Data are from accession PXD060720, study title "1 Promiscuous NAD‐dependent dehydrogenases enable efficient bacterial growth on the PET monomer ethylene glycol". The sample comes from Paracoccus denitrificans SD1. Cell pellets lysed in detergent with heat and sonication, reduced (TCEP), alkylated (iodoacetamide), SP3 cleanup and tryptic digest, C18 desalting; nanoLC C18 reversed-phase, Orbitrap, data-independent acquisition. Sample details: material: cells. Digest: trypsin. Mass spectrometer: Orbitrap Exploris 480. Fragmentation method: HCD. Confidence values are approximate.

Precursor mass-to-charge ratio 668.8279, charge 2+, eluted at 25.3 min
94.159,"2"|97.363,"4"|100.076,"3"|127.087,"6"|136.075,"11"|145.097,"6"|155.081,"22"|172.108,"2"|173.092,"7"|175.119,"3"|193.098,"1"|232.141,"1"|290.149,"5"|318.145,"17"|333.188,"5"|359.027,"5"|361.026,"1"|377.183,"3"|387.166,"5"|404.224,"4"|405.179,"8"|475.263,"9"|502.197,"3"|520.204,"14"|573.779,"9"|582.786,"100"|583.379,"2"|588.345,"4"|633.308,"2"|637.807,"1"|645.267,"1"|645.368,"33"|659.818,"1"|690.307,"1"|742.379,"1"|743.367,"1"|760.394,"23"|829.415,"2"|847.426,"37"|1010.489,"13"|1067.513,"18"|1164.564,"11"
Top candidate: ATPGYSN[+0.9840]GIAATGR, very strong
Mods: deamidation on N7 | Chemical formula: C56H89N17O21 | Calculated mass: 1335.6419 Da | Mass error: -0.5 ppm | Bonds covered: 13 of 13 | Protein match: Endoribonuclease L-PSP (Pden_5093, A1BCA9) | Protein positions: 13-26 | Species: Paracoccus denitrificans
Annotated peaks:
y1: 175.119
y2: 232.141
y3: 333.188
y4: 404.224
y5: 475.263
y6: 588.345
y7: 645.368
y8: 760.394
y9: 847.426
y10: 1010.489
y11: 1067.513
y12: 1164.564
y12++: 582.786
y13++: 633.308
b2: 173.092
y8-H2O: 742.379
y8-NH3: 743.367
y9-H2O: 829.415
y12-H2O++: 573.779
b2-H2O: 155.081
a2: 145.097
prec-H2O++: 659.818
internal PGY: 318.145
internal PGYS: 405.179
internal PGYSN[+0.9840]: 520.204
imm. Y: 136.075